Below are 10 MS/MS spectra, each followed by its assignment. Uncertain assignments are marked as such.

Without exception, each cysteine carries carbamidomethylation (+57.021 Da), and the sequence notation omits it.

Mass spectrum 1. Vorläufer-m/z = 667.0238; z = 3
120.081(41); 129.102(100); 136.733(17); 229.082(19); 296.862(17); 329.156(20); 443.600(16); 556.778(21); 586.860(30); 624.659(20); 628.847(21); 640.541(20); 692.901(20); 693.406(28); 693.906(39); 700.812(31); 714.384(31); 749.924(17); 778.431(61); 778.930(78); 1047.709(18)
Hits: {"[Acetyl]-ADSKGNPDDLSTAILRRK": "highly likely"}
Modifications: acetylation on the N-terminus; Molecular formula: C83H143N27O30; Calculated mass: 1998.0494 Da; Cleavages seen: 5 of 17; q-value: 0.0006; Species: Trichoplusia ni
What each peak is:
- y10(2+), 586.86
- y12(2+), 692.90
- y13(2+), 749.92
- y14(2+), 778.43
- b2, 229.08
- y1-H2O, 129.10
- y12(2+) 13C, 693.41
- y12(2+) 13C2, 693.91
- y14(2+) 13C, 778.93

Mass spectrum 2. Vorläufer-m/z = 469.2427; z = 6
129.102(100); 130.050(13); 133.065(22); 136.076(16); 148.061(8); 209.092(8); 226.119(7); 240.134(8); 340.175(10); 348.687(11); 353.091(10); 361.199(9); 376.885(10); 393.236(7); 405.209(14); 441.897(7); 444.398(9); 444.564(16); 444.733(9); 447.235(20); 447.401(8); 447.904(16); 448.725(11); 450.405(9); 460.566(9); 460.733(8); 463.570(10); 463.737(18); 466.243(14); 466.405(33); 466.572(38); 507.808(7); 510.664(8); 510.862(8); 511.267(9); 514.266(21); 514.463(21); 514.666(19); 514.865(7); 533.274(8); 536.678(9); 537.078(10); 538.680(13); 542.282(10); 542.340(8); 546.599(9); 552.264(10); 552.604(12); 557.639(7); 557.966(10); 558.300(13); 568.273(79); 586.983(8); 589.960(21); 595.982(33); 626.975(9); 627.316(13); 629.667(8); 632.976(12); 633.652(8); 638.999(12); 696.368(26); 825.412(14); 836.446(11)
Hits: {"DKGRLSKEEIERMVNEAEKYRTE": "almost certain"}
Modifications: none; Molecular formula: C117H196N36O42S; Calculated mass: 2809.4029 Da; Cleavages seen: 12 of 22; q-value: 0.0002
What each peak is:
- y1, 148.06
- y3, 405.21
- y4, 568.27
- y5, 696.37
- y5(2+), 348.69
- y6, 825.41
- y7(2+), 448.73
- y13(3+), 552.26
- y14(3+), 589.96
- y15(3+), 632.98
- b7(2+), 393.24
- b14(2+), 836.45
- b14(3+), 557.97
- b15(3+), 595.98
- b16(3+), 639.00
- y1-H2O, 130.05
- y5-NH3(2+), 340.18
- b2-H2O, 226.12
- p-H2O(6+), 466.24
- p-NH3(6+), 466.41
- Y immonium, 136.08
- p-NH3(6+) 13C, 466.57
- b14(3+) 13C, 558.30

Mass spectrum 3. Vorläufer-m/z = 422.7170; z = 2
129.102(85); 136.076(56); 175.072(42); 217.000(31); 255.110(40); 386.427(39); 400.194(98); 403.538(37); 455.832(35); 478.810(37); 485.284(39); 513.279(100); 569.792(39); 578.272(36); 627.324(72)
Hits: {"DRAGLNQA": "highly likely"}
Modifications: none; Molecular formula: C33H57N13O13; Calculated mass: 843.4199 Da; Cleavages seen: 3 of 7; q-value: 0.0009; Species: Trichoplusia ni
What each peak is:
- b4, 400.19
- b5, 513.28
- b6, 627.32
- b2-NH3, 255.11
- a5, 485.28

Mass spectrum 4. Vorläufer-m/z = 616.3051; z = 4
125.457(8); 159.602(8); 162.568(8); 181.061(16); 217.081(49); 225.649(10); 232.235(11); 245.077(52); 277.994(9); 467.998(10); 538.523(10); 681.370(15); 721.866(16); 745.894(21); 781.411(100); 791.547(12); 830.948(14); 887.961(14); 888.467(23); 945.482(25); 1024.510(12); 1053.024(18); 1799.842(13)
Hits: {"DELGGTDNVAEMTGRKGRVVQTE": "highly likely"}
Modifications: none; Molecular formula: C99H168N32O39S; Calculated mass: 2461.1867 Da; Cleavages seen: 9 of 22; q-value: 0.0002; Species: Trichoplusia ni
What each peak is:
- y12(2+), 681.37
- y13(2+), 745.89
- y14(2+), 781.41
- y15(2+), 830.95
- y16(2+), 887.96
- y17(2+), 945.48
- y19(2+), 1024.51
- y20(2+), 1053.02
- b2, 245.08
- a2, 217.08
- y16(2+) 13C, 888.47

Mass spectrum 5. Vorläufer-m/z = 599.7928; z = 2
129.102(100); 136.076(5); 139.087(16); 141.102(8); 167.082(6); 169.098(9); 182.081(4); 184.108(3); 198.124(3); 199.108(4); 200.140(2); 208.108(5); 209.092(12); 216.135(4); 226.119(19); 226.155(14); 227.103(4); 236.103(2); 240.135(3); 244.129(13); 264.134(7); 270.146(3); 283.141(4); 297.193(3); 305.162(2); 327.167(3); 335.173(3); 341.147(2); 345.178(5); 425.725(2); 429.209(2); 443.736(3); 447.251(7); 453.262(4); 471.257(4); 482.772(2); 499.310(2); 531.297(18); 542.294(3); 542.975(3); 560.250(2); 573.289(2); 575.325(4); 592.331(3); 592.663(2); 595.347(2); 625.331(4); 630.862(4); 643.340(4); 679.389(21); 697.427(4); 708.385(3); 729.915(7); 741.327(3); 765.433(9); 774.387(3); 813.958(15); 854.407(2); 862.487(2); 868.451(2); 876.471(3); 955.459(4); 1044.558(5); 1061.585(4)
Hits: {"DKTIDNKAMY": "almost certain"}
Modifications: none; Molecular formula: C51H83N13O18S; Calculated mass: 1197.5700 Da; Cleavages seen: 6 of 9; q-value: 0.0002; Species: Trichoplusia ni
What each peak is:
- y1, 182.08
- y6, 741.33
- y7, 854.41
- y8, 955.46
- b2, 244.13
- b3, 345.18
- b5, 573.29
- b8(2+), 443.74
- b2-H2O, 226.12
- b2-NH3, 227.10
- b3-H2O, 327.17
- b8-H2O, 868.45
- a2, 216.14
- Y immonium, 136.08

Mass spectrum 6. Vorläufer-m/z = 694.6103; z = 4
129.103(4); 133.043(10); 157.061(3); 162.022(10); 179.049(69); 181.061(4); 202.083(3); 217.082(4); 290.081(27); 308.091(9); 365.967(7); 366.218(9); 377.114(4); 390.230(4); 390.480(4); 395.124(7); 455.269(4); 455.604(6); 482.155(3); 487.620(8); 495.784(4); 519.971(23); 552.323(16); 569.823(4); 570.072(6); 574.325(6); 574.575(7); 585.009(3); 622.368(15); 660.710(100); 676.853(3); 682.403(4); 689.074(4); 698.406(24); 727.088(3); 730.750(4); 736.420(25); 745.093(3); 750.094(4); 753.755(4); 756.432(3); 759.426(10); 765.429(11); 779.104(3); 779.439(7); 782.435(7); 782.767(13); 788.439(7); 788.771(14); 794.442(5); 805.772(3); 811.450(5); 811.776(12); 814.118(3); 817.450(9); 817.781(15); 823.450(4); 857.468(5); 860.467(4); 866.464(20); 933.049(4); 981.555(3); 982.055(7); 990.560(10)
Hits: {"DRLTRTKPRPAAPPPPLDLNSSSEC": "almost certain"}
Modifications: only the fixed ones; Molecular formula: C117H195N37O39S; Calculated mass: 2774.4134 Da; Cleavages seen: 12 of 24; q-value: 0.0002; Species: Trichoplusia ni
What each peak is:
- y1, 179.05
- y2, 308.09
- y3, 395.12
- y4, 482.16
- b12(2+), 682.40
- b12(3+), 455.27
- b13(3+), 487.62
- b14(3+), 519.97
- b15(3+), 552.32
- b17(2+), 933.05
- b17(3+), 622.37
- b18(2+), 990.56
- b18(3+), 660.71
- b19(3+), 698.41
- b20(3+), 736.42
- b21(3+), 765.43
- b22(3+), 794.44
- b23(3+), 823.45
- b24(3+), 866.46
- y2-H2O, 290.08
- y3-H2O, 377.11
- b18-H2O(2+), 981.56
- b18-NH3(2+), 982.06
- int. NS, 202.08
- int. SE, 217.08
- C(cam) immonium, 133.04
- b12(3+) 13C, 455.60

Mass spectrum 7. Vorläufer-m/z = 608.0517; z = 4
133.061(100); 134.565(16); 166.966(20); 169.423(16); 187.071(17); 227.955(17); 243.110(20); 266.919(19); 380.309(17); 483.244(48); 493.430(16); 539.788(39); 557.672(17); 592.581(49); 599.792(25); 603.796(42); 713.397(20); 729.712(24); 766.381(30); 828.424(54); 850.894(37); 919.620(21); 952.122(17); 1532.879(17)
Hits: {"DRAGTIVDHLLESDRKMSSGQN": "about even"}
What each peak is:
- y1, 133.06
- b7, 713.40
- b8, 828.42
- b9(2+), 483.24
- b10(2+), 539.79
- b21(3+), 766.38
- y2-H2O, 243.11
- p-NH3(4+), 603.80

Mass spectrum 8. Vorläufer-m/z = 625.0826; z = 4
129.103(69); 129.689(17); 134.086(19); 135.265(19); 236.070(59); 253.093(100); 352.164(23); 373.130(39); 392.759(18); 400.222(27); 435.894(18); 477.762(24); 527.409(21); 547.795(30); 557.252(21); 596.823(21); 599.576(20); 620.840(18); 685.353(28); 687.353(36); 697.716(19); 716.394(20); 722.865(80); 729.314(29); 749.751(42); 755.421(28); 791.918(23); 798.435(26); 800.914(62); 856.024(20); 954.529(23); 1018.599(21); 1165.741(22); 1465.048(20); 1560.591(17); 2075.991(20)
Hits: {"DHVGHGLDRITTAAVGVLKAIHCG": "highly likely"}
Modifications: only the fixed ones; Molecular formula: C107H177N35O32S; Calculated mass: 2496.3020 Da; Cleavages seen: 11 of 23; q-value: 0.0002; Species: Trichoplusia ni
What each peak is:
- y2, 236.07
- y3, 373.13
- y5, 557.25
- y6, 685.35
- y7, 798.44
- y9, 954.53
- y9(2+), 477.76
- b2, 253.09
- b3, 352.16
- b13(2+), 687.35
- b14(2+), 722.87
- b16(2+), 800.91
- b16-H2O(2+), 791.92

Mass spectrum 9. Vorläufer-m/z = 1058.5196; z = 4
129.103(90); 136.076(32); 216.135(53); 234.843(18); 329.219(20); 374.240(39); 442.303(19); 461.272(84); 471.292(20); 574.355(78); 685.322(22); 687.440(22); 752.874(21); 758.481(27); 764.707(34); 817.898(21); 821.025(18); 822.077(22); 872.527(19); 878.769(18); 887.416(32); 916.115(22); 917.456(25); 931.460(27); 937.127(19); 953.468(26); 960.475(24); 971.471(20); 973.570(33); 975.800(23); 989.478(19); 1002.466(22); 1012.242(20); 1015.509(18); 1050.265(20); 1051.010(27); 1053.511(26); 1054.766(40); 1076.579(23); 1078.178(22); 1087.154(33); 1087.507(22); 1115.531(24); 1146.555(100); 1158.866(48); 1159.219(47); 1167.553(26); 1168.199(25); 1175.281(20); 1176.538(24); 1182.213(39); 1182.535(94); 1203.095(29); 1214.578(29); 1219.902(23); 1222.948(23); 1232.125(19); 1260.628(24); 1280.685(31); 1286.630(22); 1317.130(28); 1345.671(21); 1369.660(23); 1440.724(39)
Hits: {"DRVQNACYEVLREGKSLTGDLGGNGTCSGYTNAIISKLN": "highly likely"}
Modifications: only the fixed ones; Molecular formula: C176H288N54O63S2; Calculated mass: 4230.0434 Da; Cleavages seen: 15 of 38; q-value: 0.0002; Species: Trichoplusia ni
What each peak is:
- y3, 374.24
- y4, 461.27
- y5, 574.36
- y6, 687.44
- y7, 758.48
- y8, 872.53
- y9, 973.57
- y12, 1280.69
- y13, 1440.72
- b12(2+), 752.87
- b16(2+), 953.47
- b20(2+), 1146.56
- b20(3+), 764.71
- b21(2+), 1203.10
- b24(2+), 1317.13
- b25(2+), 1345.67
- b33(3+), 1182.21
- b34(3+), 1219.90
- b36(3+), 1286.63
- int. KSL, 329.22
- int. IISK, 442.30
- Y immonium, 136.08

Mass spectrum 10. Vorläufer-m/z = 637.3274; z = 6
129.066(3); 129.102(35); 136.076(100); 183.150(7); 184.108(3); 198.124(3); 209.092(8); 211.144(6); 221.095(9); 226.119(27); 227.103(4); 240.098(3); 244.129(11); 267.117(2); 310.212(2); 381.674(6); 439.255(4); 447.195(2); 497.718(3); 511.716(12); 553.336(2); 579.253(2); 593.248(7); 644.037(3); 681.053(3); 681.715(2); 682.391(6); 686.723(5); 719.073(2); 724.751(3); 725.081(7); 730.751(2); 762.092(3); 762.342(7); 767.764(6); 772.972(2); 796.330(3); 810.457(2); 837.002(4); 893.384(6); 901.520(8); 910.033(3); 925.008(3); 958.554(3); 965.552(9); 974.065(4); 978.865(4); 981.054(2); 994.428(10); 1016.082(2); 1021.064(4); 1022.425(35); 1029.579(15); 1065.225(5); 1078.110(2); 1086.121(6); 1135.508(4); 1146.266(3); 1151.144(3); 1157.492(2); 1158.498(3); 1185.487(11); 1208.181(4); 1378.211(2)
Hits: {"DKPLVEPIKHKKFQVQEQQLPETRYDMEYMA": "about even"}
What each peak is:
- y2, 221.10
- b2, 244.13
- b5, 553.34
- b16(2+), 958.55
- b18(3+), 725.08
- b19(2+), 1151.14
- b19(3+), 767.76
- b2-H2O, 226.12
- b2-NH3, 227.10
- b18-H2O(2+), 1078.11
- int. PLV, 310.21
- int. PLVE, 439.26
- int. PETRYD, 762.34
- Y immonium, 136.08

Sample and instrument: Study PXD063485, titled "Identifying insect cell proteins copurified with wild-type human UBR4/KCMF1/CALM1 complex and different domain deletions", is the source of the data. Source organism: Trichoplusia ni. Conditions of this sample: strain: High Five cells; material: purified recombinant human UBR4/KCMF1/CALM1 complex with copurified insect proteins; extract: HisTrap affinity and size-exclusion purification. Protease used: Asp-N. MS/MS on Orbitrap Exploris 480, fragmentation by HCD.